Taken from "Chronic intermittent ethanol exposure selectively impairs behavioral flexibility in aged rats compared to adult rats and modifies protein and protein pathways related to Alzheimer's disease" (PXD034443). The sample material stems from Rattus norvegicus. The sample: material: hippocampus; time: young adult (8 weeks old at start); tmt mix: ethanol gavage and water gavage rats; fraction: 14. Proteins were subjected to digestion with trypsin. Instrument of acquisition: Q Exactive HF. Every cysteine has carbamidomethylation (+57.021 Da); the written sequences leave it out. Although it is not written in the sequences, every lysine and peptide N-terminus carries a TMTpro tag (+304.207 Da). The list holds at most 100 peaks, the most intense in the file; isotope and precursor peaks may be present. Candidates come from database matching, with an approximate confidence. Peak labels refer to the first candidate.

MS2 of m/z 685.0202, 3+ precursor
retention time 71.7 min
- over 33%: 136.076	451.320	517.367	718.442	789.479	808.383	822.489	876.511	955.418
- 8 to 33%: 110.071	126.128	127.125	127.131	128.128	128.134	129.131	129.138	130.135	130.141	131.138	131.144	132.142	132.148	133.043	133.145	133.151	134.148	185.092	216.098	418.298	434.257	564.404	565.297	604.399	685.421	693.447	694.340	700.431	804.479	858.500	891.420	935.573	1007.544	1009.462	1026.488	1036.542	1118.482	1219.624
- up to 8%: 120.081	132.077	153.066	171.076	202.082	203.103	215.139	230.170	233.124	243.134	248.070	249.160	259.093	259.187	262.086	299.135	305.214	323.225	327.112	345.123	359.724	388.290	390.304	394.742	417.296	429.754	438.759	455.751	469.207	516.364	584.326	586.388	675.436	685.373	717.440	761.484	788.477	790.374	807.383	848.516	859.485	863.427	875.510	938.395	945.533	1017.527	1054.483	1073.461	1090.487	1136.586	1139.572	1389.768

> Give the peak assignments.
451.320 is y_1 +K, 564.404 is y_2 +L, 693.447 is y_3 +E, 822.489 is y_4 +E, 935.573 is y_5 +I, 434.257 is b_1 +E, 565.297 is b_2 +M, 694.340 is b_3 +E, 808.383 is b_4 +N, 955.418 is b_5 +M[Oxidation], 1118.482 is b_6 +Y, 675.436 is y_3-H2O, 804.479 is y_4-H2O, 790.374 is b_4-H2O, 891.420 is b_5-CH4SO, 938.395 is b_5-NH3, 1054.483 is b_6-CH4SO, 1090.487 is a_6, 136.076 is immonium Y, 305.214 is intact tag, 126.128 is reporter, 127.125 is reporter, 127.131 is reporter, 128.128 is reporter, 128.134 is reporter, 129.131 is reporter, 129.138 is reporter, 130.135 is reporter, 130.141 is reporter, 131.138 is reporter, 131.144 is reporter, 132.142 is reporter, 132.148 is reporter, 133.145 is reporter, 133.151 is reporter, 134.148 is reporter

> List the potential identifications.
1. EMENM[Oxidation]YIEELK (prob. 99%)

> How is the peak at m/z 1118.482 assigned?
The annotation at m/z 1118.482 is b_6, which stands for the first 6 residues (EMENMY), charge 1+.

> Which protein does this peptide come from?
Calcium-dependent secretion activator 1 (Cadps, Q62717), residues 332 to 342.

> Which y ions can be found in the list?
y1, y2, y3, y4 and y5.